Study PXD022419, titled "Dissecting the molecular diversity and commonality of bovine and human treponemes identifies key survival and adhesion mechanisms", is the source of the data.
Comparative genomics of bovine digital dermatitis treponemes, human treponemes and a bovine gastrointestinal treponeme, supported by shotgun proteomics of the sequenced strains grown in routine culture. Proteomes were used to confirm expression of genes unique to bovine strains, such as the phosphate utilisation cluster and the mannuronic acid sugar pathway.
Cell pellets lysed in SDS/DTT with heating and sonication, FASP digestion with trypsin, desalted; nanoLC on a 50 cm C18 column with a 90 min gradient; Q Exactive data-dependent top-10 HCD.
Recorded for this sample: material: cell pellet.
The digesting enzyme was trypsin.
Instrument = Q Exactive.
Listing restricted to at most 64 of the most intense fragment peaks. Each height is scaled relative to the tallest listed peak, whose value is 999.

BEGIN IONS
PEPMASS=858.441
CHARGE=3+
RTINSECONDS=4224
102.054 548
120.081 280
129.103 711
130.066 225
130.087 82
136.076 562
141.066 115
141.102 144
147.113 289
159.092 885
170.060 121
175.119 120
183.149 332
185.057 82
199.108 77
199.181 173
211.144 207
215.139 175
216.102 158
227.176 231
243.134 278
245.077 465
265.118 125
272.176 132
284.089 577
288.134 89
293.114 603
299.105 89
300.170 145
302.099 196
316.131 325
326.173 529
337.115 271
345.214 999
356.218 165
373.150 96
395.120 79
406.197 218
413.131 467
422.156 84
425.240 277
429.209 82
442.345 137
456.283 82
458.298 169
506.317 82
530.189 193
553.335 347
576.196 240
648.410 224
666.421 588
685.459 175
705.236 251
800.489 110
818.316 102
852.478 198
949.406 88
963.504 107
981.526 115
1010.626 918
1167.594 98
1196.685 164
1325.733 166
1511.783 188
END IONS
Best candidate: EGDEYEILIWEGEPIDVKIPTK
Probability: 99%
Other possibilities: none
Formula: C118H181N25O39; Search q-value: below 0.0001; Protein match: Elongation factor P (efp, A0A0B7GVF3); Precursor neutral mass: 2572.301 Da
Fragment annotation: 102.054 a1, 129.103 y1-H2O, 130.087 y1-NH3, 136.076 immonium Y, 147.113 y1, 159.092 immonium W, 183.149 internal PI-CO, 199.108 internal PT, 199.181 internal IL-CO, 211.144 internal PI, 215.139 internal EI-CO, 227.176 internal IL, 243.134 internal EI, 245.077 internal DE, 265.118 internal EY-CO, 272.176 internal IW-CO, 284.089 b3-H2O, 288.134 internal WE-CO, 293.114 internal EY, 300.170 internal IW, 302.099 b3, 316.131 internal WE, 326.173 internal PID, 345.214 y3, 356.218 internal EIL, 373.150 internal WEG, 406.197 internal YEI, 413.131 b4-H2O, 422.156 internal EYE, 425.240 internal PIDV, 456.283 internal IDVK, 458.298 y4, 553.335 internal PIDVK, 576.196 b5-H2O, 666.421 internal PIDVKI, 685.459 y6, 705.236 b6-H2O, 800.489 y7, 818.316 b7-H2O, 1010.626 y9, 1196.685 y11, 1325.733 y12